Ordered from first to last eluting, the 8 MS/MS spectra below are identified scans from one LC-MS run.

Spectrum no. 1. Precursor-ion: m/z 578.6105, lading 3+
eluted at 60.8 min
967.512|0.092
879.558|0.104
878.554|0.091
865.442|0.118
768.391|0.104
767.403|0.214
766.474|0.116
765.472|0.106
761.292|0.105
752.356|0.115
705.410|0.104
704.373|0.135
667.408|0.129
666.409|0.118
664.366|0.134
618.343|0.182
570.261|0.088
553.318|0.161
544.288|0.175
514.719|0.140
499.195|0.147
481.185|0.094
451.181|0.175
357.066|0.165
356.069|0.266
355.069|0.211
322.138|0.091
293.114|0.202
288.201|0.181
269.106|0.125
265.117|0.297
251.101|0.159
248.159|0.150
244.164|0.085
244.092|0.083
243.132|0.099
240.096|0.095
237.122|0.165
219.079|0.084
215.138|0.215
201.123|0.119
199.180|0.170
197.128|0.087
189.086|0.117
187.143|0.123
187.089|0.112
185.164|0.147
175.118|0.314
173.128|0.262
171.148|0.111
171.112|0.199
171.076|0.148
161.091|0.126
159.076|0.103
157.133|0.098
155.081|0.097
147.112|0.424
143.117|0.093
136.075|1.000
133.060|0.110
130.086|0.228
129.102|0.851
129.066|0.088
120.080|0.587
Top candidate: HMETFDQNIEQITK, 90%
Precursor mass error: +0.4 ppm
Bond coverage: 6 of 13
Protein match: Dystrophin (Dmd, P11531)
Residues the ladder does not order: H1-M2, E3-T4, F5-D6, Q7-I9, E10-I12
Assignments: 120.08 [Imm-F], 129.10 [y1-H2O], 130.09 [y1-NH3], 147.11 [y1], 248.16 [y2], 269.11 [b2], 481.19 [b4-H2O], 499.20 [b4], 618.34 [y5], 761.29 [b6]

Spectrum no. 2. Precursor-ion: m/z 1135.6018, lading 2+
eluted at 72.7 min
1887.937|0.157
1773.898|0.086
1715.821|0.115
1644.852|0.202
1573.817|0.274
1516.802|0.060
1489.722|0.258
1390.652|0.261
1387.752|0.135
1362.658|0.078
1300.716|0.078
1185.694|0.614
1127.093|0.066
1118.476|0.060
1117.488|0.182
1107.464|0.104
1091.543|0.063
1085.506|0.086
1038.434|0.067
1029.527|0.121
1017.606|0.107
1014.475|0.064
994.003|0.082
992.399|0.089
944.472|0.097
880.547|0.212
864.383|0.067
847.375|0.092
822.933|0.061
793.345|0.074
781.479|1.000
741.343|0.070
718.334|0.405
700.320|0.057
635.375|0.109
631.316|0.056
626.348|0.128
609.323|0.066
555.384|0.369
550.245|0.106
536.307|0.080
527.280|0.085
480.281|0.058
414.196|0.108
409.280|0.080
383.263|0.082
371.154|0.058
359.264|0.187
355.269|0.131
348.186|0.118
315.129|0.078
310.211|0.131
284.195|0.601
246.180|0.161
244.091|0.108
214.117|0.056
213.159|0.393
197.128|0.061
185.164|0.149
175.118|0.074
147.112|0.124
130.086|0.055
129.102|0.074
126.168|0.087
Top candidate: VLAVNEAGESDPAHVPEPVLVK, 99%
Precursor mass error: -2.8 ppm
Bond coverage: 17 of 21
Protein match: Titin (Ttn, A2ASS6)
Residues the ladder does not order: V1-L2, P12-A13, P16-E17, P18-V19
Assignments: 129.10 [y1-H2O], 130.09 [y1-NH3], 147.11 [y1], 185.16 [a2], 197.13 [int VP], 213.16 [b2], 214.12 [int VN], 244.09 [int NE], 246.18 [y2], 284.20 [b3], 310.21 [int PVL], 315.13 [int NEA], 355.27 [a4], 359.26 [y3], 371.15 [int SDPA], 383.26 [b4], 409.28 [int PVLV], 414.20 [int AVNE], 480.28 [b5-NH3], 536.31 [int PEPVL], 555.38 [y5], 609.32 [b6-NH3], 626.35 [b6], 631.32 [int PAHVPE], 635.38 [int PEPVLV], 781.48 [y7], 822.93 [y16++], 880.55 [y8], 944.47 [y18++], 994.00 [y19++], 1017.61 [y9], 1029.53 [y20++], 1085.51 [b11], 1127.09 [parent-NH3++], 1185.69 [y11], 1300.72 [y12], 1362.66 [a14], 1387.75 [y13], 1390.65 [b14], 1489.72 [b15], 1516.80 [y14], 1573.82 [y15], 1644.85 [y16], 1715.82 [b17], 1773.90 [y17], 1887.94 [y18]

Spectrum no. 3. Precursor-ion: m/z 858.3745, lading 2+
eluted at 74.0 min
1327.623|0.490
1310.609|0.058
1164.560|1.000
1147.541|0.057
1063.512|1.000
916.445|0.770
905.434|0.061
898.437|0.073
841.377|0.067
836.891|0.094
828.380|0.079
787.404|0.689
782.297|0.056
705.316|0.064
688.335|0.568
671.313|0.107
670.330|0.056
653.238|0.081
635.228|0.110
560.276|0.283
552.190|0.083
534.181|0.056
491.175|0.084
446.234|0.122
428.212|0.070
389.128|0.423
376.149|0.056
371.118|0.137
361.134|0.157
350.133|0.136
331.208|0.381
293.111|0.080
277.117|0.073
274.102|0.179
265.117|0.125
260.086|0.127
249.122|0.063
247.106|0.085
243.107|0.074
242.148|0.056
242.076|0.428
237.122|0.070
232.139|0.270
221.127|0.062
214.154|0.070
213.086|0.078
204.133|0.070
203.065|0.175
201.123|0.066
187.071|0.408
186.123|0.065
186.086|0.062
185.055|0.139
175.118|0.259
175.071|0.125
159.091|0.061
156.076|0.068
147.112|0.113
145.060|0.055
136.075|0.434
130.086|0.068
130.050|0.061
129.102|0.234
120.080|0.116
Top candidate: DSGEYTFEVQNDVGR, 99%
Precursor mass error: -5.2 ppm
Bond coverage: 13 of 14
Protein match: Titin (Ttn, A2ASS6)
Residues the ladder does not order: D1-S2
Assignments: 120.08 [Imm-F], 136.08 [Imm-Y], 145.06 [int SG], 175.07 [a2], 175.12 [y1], 185.06 [b2-H2O], 187.07 [int GE], 203.07 [b2], 221.13 [int TF-CO], 232.14 [y2], 237.12 [int YT-CO], 242.08 [b3-H2O], 243.11 [int QN], 247.11 [int YT-H2O], 249.12 [int TF], 260.09 [b3], 265.12 [int YT], 274.10 [int SGE], 277.12 [int FE], 293.11 [int EY], 331.21 [y3], 350.13 [int GEY], 361.13 [a4], 371.12 [b4-H2O], 389.13 [b4], 446.23 [y4], 534.18 [b5-H2O], 552.19 [b5], 560.28 [y5], 635.23 [b6-H2O], 653.24 [b6], 670.33 [y6-H2O], 671.31 [y6-NH3], 688.34 [y6], 782.30 [b7-H2O], 787.40 [y7], 898.44 [y8-H2O], 916.45 [y8], 1063.51 [y9], 1147.54 [y10-NH3], 1164.56 [y10], 1327.62 [y11]

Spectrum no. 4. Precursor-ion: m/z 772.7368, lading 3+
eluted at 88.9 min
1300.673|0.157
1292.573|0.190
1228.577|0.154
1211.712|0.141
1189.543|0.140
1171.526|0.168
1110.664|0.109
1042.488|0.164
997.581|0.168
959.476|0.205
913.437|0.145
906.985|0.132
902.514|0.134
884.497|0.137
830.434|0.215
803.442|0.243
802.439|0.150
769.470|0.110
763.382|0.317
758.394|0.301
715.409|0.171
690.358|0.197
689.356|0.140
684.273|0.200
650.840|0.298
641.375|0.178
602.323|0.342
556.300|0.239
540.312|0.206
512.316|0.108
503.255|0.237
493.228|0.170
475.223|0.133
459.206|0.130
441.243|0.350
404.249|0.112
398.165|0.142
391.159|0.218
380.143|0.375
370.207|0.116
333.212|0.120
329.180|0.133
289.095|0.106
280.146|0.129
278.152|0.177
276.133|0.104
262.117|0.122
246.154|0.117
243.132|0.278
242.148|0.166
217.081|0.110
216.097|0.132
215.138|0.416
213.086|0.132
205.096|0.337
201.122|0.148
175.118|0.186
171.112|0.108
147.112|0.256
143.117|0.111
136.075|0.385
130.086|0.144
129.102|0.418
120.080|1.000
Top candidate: FGADIC[Carbamidomethyl]QAELTIIDKPHFIK, 99%
Precursor mass error: -4.2 ppm
Bond coverage: 11 of 19
Protein match: Titin (Ttn, A2ASS6)
Residues the ladder does not order: F1-G2, C6-L10, P16-I19
Assignments: 120.08 [Imm-F], 129.10 [y1-H2O], 130.09 [y1-NH3], 147.11 [y1], 205.10 [b2], 276.13 [b3], 391.16 [b4], 641.38 [y5], 769.47 [y6], 884.50 [y7], 906.99 [y15++], 997.58 [y8], 1110.66 [y9], 1211.71 [y10]

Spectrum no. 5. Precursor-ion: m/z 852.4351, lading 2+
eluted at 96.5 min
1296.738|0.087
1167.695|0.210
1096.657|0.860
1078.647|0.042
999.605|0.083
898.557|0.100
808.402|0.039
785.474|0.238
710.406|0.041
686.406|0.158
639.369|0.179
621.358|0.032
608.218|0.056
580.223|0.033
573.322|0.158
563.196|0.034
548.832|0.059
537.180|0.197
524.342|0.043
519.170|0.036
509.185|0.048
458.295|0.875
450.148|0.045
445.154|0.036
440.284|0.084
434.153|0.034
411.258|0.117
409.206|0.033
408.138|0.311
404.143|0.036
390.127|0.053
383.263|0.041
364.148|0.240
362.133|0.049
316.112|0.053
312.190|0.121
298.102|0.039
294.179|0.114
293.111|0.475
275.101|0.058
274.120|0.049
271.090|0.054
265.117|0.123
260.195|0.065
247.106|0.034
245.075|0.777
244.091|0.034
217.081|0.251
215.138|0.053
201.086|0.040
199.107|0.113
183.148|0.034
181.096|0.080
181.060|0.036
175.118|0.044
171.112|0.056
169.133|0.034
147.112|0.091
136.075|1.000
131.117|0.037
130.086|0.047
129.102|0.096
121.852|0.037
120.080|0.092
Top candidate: DEYEAPTIVLDPTIK, 99%
Precursor mass error: -6.4 ppm
Bond coverage: 12 of 14
Protein match: Titin (Ttn, A2ASS6)
Residues the ladder does not order: D1-E2, P12-T13
Assignments: 129.10 [y1-H2O], 130.09 [y1-NH3], 136.08 [Imm-Y], 147.11 [y1], 171.11 [int PT-CO], 181.10 [int PT-H2O], 199.11 [int PT], 201.09 [int EA], 215.14 [int TI], 217.08 [a2], 245.08 [b2], 260.20 [y2], 265.12 [int EY-CO], 275.10 [int EY-H2O], 293.11 [int EY], 294.18 [int PTI-H2O], 312.19 [int PTI], 364.15 [int YEA], 390.13 [b3-H2O], 408.14 [b3], 411.26 [int PTIV], 440.28 [y4-H2O], 458.30 [y4], 509.19 [a4], 519.17 [b4-H2O], 524.34 [int PTIVL], 537.18 [b4], 548.83 [y10++], 573.32 [y5], 580.22 [a5], 608.22 [b5], 639.37 [int PTIVLD], 686.41 [y6], 785.47 [y7], 898.56 [y8], 999.61 [y9], 1078.65 [y10-H2O], 1096.66 [y10], 1167.70 [y11], 1296.74 [y12]

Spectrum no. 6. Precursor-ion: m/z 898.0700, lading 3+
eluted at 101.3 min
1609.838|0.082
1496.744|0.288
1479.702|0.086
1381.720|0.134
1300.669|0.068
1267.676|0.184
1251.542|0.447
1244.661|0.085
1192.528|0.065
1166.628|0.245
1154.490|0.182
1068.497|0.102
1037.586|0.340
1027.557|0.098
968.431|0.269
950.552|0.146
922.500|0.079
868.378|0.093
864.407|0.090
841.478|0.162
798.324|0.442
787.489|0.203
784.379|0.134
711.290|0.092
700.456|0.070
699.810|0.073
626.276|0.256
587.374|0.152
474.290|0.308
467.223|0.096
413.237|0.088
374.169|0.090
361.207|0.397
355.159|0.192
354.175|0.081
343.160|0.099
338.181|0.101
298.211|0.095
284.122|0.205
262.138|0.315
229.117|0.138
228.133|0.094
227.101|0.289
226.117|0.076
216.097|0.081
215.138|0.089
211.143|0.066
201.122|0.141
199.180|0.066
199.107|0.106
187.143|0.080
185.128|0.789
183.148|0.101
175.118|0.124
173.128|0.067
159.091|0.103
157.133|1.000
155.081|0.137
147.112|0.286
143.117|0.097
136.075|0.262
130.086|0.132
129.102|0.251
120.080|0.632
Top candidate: LSPEWGPTEAPEFPGEAVSEDEYR, 90%
Precursor mass error: -3.5 ppm
Bond coverage: 11 of 23
Protein match: Obscurin (Obscn, A2AAJ9)
Residues the ladder does not order: L1-S2, P3-A10, P11-E12, G15-E16, A17-V18, E20-D21
Assignments: 120.08 [Imm-F], 136.08 [Imm-Y], 159.09 [Imm-W], 173.13 [a2], 175.12 [y1], 201.12 [b2], 284.12 [int PGE], 338.18 [y2], 355.16 [int PGEA], 374.17 [int PEF], 467.22 [y3], 626.28 [y11++], 699.81 [y12++], 711.29 [y5], 798.32 [y6], 968.43 [y8], 1068.50 [b10], 1154.49 [y10], 1251.54 [y11]
Apparently also in the isolation window: AIIDNTESYSLLIVDK (2+), giving 147.11 [y1], 185.13 [b2], 262.14 [y2], 298.21 [b3], 361.21 [y3], 413.24 [b4], 474.29 [y4], 587.37 [y5], 700.46 [y6], 787.49 [y7], 950.55 [y8], 1037.59 [y9], 1166.63 [y10], 1267.68 [y11], 1381.72 [y12], 1496.74 [y13]

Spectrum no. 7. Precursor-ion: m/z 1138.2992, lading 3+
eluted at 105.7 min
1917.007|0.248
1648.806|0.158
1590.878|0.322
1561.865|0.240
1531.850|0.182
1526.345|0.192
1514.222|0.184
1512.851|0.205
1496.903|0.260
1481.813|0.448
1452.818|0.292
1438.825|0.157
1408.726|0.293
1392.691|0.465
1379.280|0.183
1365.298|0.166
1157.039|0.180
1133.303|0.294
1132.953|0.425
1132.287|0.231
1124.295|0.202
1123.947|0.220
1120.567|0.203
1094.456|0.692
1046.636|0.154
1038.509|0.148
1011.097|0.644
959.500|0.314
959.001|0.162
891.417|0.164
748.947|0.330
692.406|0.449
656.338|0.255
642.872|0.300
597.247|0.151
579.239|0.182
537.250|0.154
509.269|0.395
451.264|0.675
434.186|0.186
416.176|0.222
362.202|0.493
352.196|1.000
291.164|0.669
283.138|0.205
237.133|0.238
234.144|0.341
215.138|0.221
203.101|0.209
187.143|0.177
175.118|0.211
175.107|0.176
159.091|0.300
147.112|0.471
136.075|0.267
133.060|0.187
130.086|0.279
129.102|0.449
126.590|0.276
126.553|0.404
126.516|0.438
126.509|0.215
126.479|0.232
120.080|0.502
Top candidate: TIHVPAGRPIELVIPITGRPPPTASWFFAGSK, 90%
Precursor mass error: -1.8 ppm
Bond coverage: 13 of 31
Protein match: Titin (Ttn, A2ASS6)
Residues the ladder does not order: T1-I2, P5-L12, P15-R19, P20-W26
Assignments: 120.08 [Imm-F], 129.10 [y1-H2O], 130.09 [y1-NH3], 147.11 [y1], 159.09 [Imm-W], 187.14 [a2], 215.14 [b2], 234.14 [y2], 237.13 [int HV], 291.16 [y3], 352.20 [b3], 362.20 [y4], 451.26 [b4], 509.27 [y5], 642.87 [b12++], 656.34 [y6], 692.41 [b13++], 748.95 [b14++], 959.00 [y18++], 959.50 [y18++ iso1], 1011.10 [b19++], 1132.29 [parent-H2O+++], 1379.28 [b26++], 1392.69 [y13], 1452.82 [b27++], 1481.81 [y28++], 1526.35 [b28++], 1561.87 [b29++], 1590.88 [y30-H2O++], 1917.01 [y18]

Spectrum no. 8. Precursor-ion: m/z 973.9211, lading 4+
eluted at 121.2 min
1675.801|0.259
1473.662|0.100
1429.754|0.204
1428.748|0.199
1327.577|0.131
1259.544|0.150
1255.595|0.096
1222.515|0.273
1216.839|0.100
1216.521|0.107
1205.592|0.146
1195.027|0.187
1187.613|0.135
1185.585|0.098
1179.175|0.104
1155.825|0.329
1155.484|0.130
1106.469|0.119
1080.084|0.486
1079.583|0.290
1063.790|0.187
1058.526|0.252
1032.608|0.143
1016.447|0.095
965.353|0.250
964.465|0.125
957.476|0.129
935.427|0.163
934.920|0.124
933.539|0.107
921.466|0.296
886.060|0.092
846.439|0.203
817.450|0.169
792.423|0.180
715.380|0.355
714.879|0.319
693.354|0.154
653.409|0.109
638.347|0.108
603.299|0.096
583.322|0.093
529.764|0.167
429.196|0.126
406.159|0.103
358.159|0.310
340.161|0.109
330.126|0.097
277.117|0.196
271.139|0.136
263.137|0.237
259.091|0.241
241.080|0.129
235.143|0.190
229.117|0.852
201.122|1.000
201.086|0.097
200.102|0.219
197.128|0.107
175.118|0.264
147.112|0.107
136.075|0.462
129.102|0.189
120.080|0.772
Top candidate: VEEAFEEEEFHEVQEYFEEEEFHEVEEFIR, 90%
Precursor mass error: -0.9 ppm
Bond coverage: 13 of 29
Protein match: Titin (Ttn, A2ASS6)
Residues the ladder does not order: V1-E2, E6-F10, H11-E15, F17-E21, E26-I29
Assignments: 120.08 [Imm-F], 136.08 [Imm-Y], 175.12 [y1], 201.09 [int EA], 201.12 [a2], 229.12 [b2], 241.08 [int EE-H2O], 259.09 [int EE], 277.12 [int FE], 330.13 [int EEA], 358.16 [b3], 406.16 [int FEE], 429.20 [b4], 529.76 [y8++], 603.30 [y9++], 693.35 [y5], 792.42 [y6], 921.47 [y7], 934.92 [y14++], 935.43 [y14++ iso1], 1016.45 [y15++], 1058.53 [y8], 1106.47 [y25+++], 1155.48 [y26+++], 1155.83 [y26+++ iso1], 1179.18 [y27+++], 1205.59 [y9], 1327.58 [y20++]

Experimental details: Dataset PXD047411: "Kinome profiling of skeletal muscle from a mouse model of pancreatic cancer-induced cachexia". Sample: Mus musculus. Sample conditions: strain: C57BL/6J; material: quadriceps muscle; extract: multiplexed kinase inhibitor bead enrichment. The protease used was trypsin. The mass spectrometer used was Q Exactive HF, with HCD as the fragmentation method.